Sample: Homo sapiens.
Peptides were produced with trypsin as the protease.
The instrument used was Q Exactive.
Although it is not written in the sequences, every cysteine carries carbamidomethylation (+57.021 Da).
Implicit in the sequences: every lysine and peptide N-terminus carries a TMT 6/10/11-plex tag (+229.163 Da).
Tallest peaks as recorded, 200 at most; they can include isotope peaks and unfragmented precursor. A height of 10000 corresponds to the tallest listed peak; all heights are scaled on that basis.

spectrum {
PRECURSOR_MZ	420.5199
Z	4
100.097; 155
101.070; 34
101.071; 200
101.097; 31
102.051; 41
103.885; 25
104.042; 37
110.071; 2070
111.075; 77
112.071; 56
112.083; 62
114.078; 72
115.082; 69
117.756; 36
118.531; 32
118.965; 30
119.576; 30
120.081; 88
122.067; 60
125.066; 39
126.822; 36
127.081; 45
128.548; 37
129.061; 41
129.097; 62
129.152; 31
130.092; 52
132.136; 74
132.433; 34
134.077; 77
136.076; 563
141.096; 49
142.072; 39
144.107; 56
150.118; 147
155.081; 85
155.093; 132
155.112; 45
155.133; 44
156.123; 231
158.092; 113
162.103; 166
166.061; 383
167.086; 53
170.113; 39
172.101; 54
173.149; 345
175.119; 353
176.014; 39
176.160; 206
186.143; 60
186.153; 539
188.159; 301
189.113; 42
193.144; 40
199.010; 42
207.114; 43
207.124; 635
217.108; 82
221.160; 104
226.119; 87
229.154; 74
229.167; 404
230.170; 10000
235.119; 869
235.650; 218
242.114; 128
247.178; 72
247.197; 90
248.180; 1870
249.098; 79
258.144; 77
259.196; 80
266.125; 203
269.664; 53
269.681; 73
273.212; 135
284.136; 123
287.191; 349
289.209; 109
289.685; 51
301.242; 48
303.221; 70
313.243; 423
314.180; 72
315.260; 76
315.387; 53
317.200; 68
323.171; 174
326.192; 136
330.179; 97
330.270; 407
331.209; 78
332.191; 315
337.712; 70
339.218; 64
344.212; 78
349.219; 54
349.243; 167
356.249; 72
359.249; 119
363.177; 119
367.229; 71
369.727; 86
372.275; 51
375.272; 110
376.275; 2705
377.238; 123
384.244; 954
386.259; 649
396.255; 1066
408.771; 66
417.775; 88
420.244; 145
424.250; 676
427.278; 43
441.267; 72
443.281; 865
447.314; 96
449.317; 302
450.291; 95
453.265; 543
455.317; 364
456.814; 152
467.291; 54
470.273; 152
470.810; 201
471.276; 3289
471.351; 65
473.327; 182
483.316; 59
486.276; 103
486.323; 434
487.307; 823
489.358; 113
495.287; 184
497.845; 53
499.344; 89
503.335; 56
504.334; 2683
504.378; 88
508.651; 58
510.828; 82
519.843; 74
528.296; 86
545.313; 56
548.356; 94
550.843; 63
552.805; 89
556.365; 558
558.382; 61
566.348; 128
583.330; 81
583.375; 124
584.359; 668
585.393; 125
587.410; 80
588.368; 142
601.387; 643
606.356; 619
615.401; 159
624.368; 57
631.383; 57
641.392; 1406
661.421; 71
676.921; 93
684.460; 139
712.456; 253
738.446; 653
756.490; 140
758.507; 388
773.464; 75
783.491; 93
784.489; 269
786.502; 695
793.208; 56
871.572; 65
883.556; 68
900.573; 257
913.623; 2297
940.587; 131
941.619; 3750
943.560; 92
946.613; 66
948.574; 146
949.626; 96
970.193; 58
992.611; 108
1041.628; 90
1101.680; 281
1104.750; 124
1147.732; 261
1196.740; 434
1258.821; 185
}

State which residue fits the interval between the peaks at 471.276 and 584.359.
Observed difference: 113.083. Matching residue: leucine or isoleucine (L/I). Residue mass: 113.084.

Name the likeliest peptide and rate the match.
PGSIKPHQK 0.99

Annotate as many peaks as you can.
mz,ion
376.28,y1
504.33,y2
641.39,y3
738.45,y4
369.73,y4^2
548.36,y5^2
676.92,y8^2
384.24,b2
471.28,b3
584.36,b4
941.62,b5
519.84,b6^2
588.37,b7^2
359.25,y1-NH3
486.32,y2-H2O
487.31,y2-NH3
624.37,y3-NH3
453.27,b3-H2O
566.35,b4-H2O
510.83,b6-H2O^2
356.25,a2
443.28,a3
556.37,a4
913.62,a5
258.14,int GSI
363.18,int PHQ
558.38,int SIK
615.40,int GSIK
101.07,Q immonium
110.07,H immonium
230.17,tag ion
111.08,H immonium isotope

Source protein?
Elongation factor Tu, mitochondrial (TUFM, P49411), residues 346 to 354.

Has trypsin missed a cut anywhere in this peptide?
No, none.

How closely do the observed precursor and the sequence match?
Compared with the calculated m/z (420.5197), the error amounts to +0.4 ppm.